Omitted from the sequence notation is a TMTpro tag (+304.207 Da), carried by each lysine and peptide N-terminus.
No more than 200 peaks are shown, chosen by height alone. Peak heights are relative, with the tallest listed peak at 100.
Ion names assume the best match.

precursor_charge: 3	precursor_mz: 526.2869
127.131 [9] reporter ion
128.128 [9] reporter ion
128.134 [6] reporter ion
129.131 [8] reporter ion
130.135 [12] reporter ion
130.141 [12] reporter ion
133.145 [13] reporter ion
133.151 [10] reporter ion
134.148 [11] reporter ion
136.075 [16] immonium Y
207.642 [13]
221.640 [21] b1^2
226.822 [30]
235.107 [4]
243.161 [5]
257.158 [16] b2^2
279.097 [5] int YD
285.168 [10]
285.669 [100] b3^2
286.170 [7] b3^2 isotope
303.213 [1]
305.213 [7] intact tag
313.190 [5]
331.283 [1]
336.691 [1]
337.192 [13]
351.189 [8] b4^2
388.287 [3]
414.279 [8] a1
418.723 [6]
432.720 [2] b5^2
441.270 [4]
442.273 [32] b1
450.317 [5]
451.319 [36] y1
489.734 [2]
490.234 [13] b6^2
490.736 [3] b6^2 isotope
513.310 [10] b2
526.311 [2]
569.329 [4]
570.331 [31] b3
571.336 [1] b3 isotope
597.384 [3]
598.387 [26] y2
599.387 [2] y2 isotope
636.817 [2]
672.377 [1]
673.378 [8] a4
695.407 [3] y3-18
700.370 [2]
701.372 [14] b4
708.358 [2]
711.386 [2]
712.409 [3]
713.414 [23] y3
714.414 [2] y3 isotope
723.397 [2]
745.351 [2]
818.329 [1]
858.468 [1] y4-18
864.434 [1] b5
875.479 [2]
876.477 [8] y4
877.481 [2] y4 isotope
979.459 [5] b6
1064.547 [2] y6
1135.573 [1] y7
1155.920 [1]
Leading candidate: HAGMYDFK, 0.99
Mods: only the fixed ones; Formula: C60[13C]14H111N13[15N]4O18S; Theoretical neutral mass: 1575.8365 Da; Precursor error: +1.5 ppm; Share of listed intensity explained: 79%; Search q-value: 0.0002; Taxon: Bdellovibrio bacteriovorus; Residues whose order the peaks leave open: none

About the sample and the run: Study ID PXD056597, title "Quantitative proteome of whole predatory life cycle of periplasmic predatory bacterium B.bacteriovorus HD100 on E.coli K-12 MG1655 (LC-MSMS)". The analysed material came from Bdellovibrio bacteriovorus HD100. Experimental condition: strain: HD100 and K-12 MG1655; material: cell pellet; genotype: wild type; medium: Ca/HEPES buffer. The peptides result from digestion with trypsin. MS used: Orbitrap Fusion Lumos.